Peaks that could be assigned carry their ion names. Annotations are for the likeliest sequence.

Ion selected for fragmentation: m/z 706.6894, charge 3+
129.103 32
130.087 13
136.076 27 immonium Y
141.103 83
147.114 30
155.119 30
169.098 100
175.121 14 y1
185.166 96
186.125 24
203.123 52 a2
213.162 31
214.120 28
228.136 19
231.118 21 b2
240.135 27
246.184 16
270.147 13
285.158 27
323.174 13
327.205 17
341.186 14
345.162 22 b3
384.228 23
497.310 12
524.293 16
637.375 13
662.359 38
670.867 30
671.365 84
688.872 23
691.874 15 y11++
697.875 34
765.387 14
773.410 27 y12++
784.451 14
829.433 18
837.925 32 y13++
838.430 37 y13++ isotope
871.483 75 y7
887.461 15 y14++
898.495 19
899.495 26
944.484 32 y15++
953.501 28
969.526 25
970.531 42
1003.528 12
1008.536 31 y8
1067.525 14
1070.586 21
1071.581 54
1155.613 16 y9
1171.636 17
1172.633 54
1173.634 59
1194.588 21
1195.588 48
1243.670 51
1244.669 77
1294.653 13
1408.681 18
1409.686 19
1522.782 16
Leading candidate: VMNVEYVQFHPTTLFHR
Estimated probability: 0.90
Precursor error: -2.5 ppm | Share of listed intensity explained: 21% | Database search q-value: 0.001 | From protein: L-aspartate oxidase (nadB, A0A4P6HL14) | Neutral mass: 2117.046 Da | Order taken from the database: V1-M2, V7-Q8, P11-H16

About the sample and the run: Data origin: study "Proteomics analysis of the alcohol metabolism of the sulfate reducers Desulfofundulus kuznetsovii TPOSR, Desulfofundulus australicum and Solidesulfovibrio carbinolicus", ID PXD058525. Conditions of this sample: material: cells; genotype: wild type; treatment: electron donor: ethanol; dose: 20 mM; medium: sulfate basal medium with cobalt and vitamin B12; time: mid-exponential phase. Digestion protease: trypsin. Spectra from Orbitrap Exploris 480, fragmentation method HCD.